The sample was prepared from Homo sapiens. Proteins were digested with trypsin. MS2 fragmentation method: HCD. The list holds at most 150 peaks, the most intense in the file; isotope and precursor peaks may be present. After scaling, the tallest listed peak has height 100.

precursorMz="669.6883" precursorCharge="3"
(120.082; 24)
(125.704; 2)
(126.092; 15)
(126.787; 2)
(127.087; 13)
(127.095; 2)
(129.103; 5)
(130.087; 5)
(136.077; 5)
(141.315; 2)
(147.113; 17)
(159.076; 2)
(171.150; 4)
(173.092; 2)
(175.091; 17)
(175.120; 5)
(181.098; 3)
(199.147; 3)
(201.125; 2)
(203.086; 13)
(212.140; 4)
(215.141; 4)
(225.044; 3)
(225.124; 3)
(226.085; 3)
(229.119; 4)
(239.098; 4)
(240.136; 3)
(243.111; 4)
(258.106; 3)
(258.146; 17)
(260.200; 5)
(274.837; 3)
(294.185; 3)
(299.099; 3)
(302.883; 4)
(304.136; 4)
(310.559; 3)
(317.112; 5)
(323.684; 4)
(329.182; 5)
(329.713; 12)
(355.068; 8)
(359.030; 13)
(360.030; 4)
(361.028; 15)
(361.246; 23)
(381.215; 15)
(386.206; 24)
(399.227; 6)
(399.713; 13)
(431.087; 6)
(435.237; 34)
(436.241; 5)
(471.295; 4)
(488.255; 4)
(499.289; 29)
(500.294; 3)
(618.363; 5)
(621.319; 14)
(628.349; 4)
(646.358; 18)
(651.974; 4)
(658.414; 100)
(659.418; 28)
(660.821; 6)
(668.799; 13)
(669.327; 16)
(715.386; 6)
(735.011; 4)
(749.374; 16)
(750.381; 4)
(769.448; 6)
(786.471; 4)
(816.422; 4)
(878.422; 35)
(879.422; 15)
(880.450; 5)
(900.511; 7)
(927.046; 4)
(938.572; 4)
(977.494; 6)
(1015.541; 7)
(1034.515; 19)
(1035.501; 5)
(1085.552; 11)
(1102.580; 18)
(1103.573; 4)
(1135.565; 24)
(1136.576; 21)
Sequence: [Acetyl]-KSQIFSTASDNQPTVTIK (almost certain)
Precursor error: +5.5 ppm | Precursor neutral mass: 2006.043 Da
Fragment assignments:
120.082  imm. F
129.103  y1-H2O+
130.087  y1-NH3+
147.113  y1+
159.076  int. AS
173.092  int. TA
201.125  int. TV
215.141  int. TI
240.136  b2-H2O+
243.111  int. NQ
258.146  b2+
260.200  y2+
299.099  int. SDN-H2O
317.112  int. SDN
323.684  b5++
329.182  int. SQI
329.713  y6++
361.246  y3+
386.206  b3+
399.227  int. PTVT
471.295  a4+
499.289  b4+
500.294  b4+ isotope
618.363  a5+
628.349  b5-H2O+
646.358  b5+
658.414  y6+
659.418  y6+ isotope
715.386  b6-H2O+
769.448  y7-NH3+
786.471  y7+
816.422  b7-H2O+
900.511  y8+
1015.541  y9+
1085.552  y10-NH3+
1102.580  y10+
1103.573  y10+ isotope